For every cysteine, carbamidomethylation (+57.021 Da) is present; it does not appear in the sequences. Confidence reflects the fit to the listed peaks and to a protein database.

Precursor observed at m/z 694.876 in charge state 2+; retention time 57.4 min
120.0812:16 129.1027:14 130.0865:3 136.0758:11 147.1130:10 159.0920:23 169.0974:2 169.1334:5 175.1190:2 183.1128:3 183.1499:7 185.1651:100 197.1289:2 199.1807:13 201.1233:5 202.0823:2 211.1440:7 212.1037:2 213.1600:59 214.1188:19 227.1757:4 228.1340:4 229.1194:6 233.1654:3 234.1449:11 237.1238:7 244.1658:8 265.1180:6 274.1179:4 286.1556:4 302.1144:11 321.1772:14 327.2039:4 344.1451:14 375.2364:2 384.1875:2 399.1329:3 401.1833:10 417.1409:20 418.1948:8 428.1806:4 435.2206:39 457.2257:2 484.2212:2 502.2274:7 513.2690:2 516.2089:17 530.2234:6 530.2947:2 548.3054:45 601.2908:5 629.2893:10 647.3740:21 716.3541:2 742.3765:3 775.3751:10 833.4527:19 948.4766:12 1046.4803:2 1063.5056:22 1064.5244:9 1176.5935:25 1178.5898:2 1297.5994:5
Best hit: VLLDDWVINSSK (secure, 99%)
PTMs: none; Share of listed intensity explained: 77%; Bond coverage: 10 of 11; Stretches of unproven order: V1-L2
Explained peaks:
- y1-H2O, 129.1027
- y1-NH3, 130.0865
- y1, 147.1130
- imm W, 159.0920
- a2, 185.1651
- int. LL-CO, 199.1807
- int. LD-CO, 201.1233
- int. NS, 202.0823
- b2, 213.1600
- int. LL, 227.1757
- int. IN, 228.1340
- int. LD, 229.1194
- y2, 234.1449
- int. DW-CO, 274.1179
- int. WV, 286.1556
- int. DW, 302.1144
- y3, 321.1772
- int. VIN, 327.2039
- int. LDD, 344.1451
- int. DWV, 401.1833
- int. DDW, 417.1409
- y4-NH3, 418.1948
- y4, 435.2206
- int. DDWV, 516.2089
- int. LDDW, 530.2234
- y5-H2O, 530.2947
- y5, 548.3054
- y6, 647.3740
- b6, 742.3765
- y7, 833.4527
- y8, 948.4766
- y9-NH3, 1046.4803
- y9, 1063.5056
- y10, 1176.5935

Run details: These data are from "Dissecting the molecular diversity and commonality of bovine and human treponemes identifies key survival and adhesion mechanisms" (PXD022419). Experimental condition: organism: Treponema pedis; material: cell pellet. Enzymatic digestion was performed using trypsin. The data come from Q Exactive.